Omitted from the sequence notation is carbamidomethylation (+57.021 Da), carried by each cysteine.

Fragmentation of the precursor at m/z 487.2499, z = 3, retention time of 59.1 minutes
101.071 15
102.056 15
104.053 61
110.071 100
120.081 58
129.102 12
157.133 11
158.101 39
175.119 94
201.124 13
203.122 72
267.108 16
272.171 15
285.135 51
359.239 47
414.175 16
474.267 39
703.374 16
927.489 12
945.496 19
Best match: MVFHEITQDAIR, probability 90%
PTMs: none
Formula: C64H102N18O19S
Error: -0.7 ppm
Explained intensity: 88%
Cleavages seen: 5 of 11
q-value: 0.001
Neutral mass: 1458.728 Da
Order taken from the database: M1-H4, E5-I6, T7-Q8, A10-I11
Assigned peaks:
- 175.119: y1
- 359.239: y3
- 474.267: y4
- 703.374: y6
- 945.496: y8
- 927.489: y8-H2O
- 203.122: a2
- 267.108: internal HE
- 285.135: internal FH
- 414.175: internal FHE
- 101.071: imm(Q)
- 102.056: imm(E)
- 104.053: imm(M)
- 110.071: imm(H)
- 120.081: imm(F)

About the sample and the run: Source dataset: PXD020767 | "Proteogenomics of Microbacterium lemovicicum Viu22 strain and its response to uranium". Taxon: Microbacterium sp. LEw-1055. Experimental condition: strain: Viu22. The peptides come from proteins digested with trypsin. Spectrometer: Q Exactive HF.